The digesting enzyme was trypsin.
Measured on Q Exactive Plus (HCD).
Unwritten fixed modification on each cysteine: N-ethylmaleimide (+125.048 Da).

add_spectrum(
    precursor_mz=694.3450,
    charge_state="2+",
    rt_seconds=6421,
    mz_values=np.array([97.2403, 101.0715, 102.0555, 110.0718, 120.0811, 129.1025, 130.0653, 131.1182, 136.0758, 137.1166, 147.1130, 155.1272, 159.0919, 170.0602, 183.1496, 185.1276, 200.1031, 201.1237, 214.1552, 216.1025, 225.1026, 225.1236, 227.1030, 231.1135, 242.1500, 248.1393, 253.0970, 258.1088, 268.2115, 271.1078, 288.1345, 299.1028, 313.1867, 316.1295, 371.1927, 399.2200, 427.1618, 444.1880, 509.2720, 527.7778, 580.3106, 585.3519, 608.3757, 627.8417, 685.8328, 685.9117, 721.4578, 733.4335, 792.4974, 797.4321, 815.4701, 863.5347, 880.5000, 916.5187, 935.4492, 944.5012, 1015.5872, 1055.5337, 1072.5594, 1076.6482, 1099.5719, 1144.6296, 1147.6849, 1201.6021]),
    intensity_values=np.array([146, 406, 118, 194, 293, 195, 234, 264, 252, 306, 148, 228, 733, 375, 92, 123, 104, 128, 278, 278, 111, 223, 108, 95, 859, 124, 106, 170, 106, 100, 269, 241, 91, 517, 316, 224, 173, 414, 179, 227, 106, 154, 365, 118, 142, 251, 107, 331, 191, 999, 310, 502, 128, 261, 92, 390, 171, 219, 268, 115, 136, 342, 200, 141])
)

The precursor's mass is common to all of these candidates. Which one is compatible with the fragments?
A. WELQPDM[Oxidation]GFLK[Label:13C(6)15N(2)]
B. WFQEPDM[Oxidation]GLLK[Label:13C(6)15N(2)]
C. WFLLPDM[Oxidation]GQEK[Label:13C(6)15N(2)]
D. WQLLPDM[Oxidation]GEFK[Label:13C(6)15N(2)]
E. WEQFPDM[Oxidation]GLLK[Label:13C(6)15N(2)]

Select E (WEQFPDM[Oxidation]GLLK[Label:13C(6)15N(2)]).

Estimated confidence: near certain, 99%
Labelled peaks: 155.13 -> y1 | 268.21 -> y2 | 585.35 -> y5 | 797.43 -> y7 | 399.22 -> y7++ | 944.50 -> y8 | 1072.56 -> y9 | 1201.60 -> y10 | 316.13 -> b2 | 444.19 -> b3 | 137.12 -> y1-H2O | 733.43 -> y7-CH4SO | 880.50 -> y8-CH4SO | 1055.53 -> y9-NH3 | 527.78 -> y9-H2O++ | 427.16 -> b3-NH3 | 288.13 -> a2 | 685.83 -> precursor-NH3++ | 101.07 -> immonium Q | 102.06 -> immonium E | 120.08 -> immonium F | 159.09 -> immonium W